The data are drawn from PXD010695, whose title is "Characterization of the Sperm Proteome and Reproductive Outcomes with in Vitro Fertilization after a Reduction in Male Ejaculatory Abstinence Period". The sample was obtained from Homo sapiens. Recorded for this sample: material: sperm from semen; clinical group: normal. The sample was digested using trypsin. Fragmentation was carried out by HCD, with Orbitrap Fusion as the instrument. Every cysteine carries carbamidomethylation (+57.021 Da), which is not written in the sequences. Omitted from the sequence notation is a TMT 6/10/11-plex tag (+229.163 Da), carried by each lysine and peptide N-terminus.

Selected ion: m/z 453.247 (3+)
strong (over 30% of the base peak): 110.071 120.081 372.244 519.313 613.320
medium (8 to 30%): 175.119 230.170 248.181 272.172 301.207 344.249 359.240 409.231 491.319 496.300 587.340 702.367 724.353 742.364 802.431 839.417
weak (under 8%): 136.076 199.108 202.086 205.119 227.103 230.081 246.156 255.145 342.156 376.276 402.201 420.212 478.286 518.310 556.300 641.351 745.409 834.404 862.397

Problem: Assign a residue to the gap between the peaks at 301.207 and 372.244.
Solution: The gap is 71.037, which matches alanine (A), residue mass 71.037.

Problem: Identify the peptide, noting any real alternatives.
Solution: AAFPEGFHPR - 0.99

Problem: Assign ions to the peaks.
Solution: 175.12 -> y1, 272.17 -> y2, 409.23 -> y3, 205.12 -> y3^2, 556.30 -> y4, 613.32 -> y5, 742.36 -> y6, 839.42 -> y7, 420.21 -> y7^2, 301.21 -> b1, 372.24 -> b2, 519.31 -> b3, 745.41 -> b5, 802.43 -> b6, 255.15 -> y2-NH3, 724.35 -> y6-H2O, 344.25 -> a2, 491.32 -> a3, 199.11 -> internal PE-CO, 227.10 -> internal PE, 342.16 -> internal GFH, 110.07 -> H immonium, 120.08 -> F immonium, 230.17 -> intact tag

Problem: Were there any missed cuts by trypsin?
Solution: Zero.

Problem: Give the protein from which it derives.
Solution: Hormone-sensitive lipase (LIPE, Q05469), residues 939 to 948.

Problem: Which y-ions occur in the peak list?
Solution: y1, y2, y3, y4, y5, y6 and y7.

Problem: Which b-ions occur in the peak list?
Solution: b1, b2, b3, b5 and b6.